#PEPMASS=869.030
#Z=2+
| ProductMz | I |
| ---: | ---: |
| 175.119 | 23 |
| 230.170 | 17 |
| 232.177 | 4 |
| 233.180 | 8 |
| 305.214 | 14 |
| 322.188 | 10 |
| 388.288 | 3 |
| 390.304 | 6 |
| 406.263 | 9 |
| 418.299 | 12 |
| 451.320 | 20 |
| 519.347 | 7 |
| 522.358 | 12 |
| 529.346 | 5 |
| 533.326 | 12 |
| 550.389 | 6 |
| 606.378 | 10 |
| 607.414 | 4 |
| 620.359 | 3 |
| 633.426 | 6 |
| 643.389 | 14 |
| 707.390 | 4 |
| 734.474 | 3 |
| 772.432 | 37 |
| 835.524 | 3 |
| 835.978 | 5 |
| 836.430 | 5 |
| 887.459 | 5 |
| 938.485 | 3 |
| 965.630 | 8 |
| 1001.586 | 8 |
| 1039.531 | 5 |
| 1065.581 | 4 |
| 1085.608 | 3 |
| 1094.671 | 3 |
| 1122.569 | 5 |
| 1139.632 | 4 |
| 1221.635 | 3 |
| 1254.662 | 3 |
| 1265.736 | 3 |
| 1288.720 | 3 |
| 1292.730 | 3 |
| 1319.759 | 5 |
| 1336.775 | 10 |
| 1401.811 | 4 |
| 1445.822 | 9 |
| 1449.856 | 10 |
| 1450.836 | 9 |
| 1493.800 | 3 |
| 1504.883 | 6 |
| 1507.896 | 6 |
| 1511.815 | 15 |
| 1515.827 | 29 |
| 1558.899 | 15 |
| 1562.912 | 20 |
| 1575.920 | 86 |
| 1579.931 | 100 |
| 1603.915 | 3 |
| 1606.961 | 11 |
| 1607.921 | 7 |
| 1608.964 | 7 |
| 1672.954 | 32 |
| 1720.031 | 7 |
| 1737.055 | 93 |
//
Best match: [+304.2071]-LK[+304.2071]DENGALIR, confident, 99%
PTMs: a TMTpro tag on the N-terminus and a TMTpro tag on K2
Formula: C64[13C]14H135N17[15N]4O22
Calculated monoisotopic mass: 1736.0442 Da
Order taken from the database: none
Labelled peaks:
| m/z | ion |
|---|---|
| 1737.055 | precursor |
| 772.432 | y7 |
| 175.119 | y1 |
| 643.389 | y6 |
| 305.214 | whole tag |
| 418.299 | b1 |
| 1336.775 | b7 |
| 1449.856 | b8 |
| 965.630 | b3 |
| 390.304 | a1 |
| 1319.759 | y9 |
| 529.346 | y5 |
| 887.459 | y8 |
| 1265.736 | b6 |
| 1094.671 | b4 |

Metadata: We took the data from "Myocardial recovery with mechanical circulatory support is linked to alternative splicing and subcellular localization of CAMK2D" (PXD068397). The sample is from Homo sapiens. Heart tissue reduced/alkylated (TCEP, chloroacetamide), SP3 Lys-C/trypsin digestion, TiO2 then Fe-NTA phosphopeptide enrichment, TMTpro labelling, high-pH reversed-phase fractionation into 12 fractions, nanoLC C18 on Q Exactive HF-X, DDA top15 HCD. Protease used: trypsin. Run on Q Exactive HF-X. Note that fragments of known charge are reported as if singly charged.